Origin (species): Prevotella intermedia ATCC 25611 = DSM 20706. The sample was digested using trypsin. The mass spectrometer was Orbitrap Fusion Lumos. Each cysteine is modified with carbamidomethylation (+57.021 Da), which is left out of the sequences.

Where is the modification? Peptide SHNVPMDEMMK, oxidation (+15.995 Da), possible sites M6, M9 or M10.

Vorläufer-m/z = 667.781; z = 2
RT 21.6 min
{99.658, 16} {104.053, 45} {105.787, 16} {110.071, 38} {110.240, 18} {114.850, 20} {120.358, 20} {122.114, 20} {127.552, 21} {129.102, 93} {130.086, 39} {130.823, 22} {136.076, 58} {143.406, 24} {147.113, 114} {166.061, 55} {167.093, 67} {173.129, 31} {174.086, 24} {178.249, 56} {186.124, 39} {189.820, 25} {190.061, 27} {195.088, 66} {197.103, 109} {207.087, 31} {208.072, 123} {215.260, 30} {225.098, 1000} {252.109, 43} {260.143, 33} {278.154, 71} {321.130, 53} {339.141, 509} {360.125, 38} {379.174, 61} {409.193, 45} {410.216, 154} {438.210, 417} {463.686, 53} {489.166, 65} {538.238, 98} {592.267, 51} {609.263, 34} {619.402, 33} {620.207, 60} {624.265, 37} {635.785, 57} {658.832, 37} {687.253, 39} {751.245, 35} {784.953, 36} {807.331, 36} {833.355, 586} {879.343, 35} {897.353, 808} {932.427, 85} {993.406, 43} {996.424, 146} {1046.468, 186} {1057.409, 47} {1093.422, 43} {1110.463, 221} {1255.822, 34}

The modification is placed on M6, which gives SHNVPM(ox)DEMMK. Supporting ion data: y3+ at 409.193, b8++ at 463.686 and y4+ at 538.238. Fit: M6, not M9. A fit to y2+ at 278.154, b8++ at 463.686 and y4+ at 538.238 is obtained with M6 and not with M10.

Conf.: almost certain
Peak labels:
- 147.113: y1+
- 278.154: y2+
- 409.193: y3+
- 538.238: y4+
- 897.353: y7+
- 996.424: y8+
- 1110.463: y9+
- 624.265: y10++
- 225.098: b2+
- 339.141: b3+
- 438.210: b4+
- 463.686: b8++
- 1057.409: b9+
- 129.102: y1-H2O+
- 130.086: y1-NH3+
- 260.143: y2-H2O+
- 833.355: y7-CH4SO+
- 879.343: y7-H2O+
- 932.427: y8-CH4SO+
- 1046.468: y9-CH4SO+
- 592.267: y10-CH4SO++
- 207.087: b2-H2O+
- 321.130: b3-H2O+
- 993.406: b9-CH4SO+
- 197.103: a2+
- 410.216: a4+
- 635.785: parent-CH4SO++
- 252.109: internal-HN
- 360.125: internal-PM(ox)D
- 489.166: internal-PM(ox)DE
- 620.207: internal-PM(ox)DEM
- 751.245: internal-PM(ox)DEMM
- 104.053: imm. M
- 110.071: imm. H